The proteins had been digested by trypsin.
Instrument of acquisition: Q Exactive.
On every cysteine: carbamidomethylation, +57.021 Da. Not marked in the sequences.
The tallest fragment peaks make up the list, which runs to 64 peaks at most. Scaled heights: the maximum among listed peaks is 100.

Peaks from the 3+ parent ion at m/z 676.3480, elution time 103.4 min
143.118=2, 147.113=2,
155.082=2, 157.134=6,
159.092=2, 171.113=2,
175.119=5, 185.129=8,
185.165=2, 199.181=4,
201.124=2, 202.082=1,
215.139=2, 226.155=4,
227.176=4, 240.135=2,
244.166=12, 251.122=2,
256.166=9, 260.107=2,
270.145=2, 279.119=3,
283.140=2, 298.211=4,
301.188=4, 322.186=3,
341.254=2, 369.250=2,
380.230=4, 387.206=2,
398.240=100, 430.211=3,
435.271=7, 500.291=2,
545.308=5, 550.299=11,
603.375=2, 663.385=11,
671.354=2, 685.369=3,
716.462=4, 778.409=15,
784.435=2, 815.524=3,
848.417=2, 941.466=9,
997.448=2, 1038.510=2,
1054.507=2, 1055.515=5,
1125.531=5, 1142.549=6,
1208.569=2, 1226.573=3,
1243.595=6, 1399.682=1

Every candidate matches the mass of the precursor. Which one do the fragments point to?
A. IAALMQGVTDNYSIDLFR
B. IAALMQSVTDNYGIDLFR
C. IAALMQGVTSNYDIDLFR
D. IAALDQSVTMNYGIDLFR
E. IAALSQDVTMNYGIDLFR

Candidate C.

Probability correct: 99%
Peak labels: 157.134 is a2 | 175.119 is y1 | 185.129 is b2 | 256.166 is b3 | 322.186 is y2 | 341.254 is a4 | 369.250 is b4 | 387.206 is internal-AALM | 430.211 is internal-LMQG | 435.271 is y3 | 500.291 is b5 | 550.299 is y4 | 663.385 is y5 | 685.369 is b7 | 778.409 is y6 | 784.435 is b8 | 941.466 is y7 | 1055.515 is y8 | 1125.531 is y9-NH3 | 1142.549 is y9 | 1226.573 is y10-NH3 | 1243.595 is y10 | 1399.682 is y12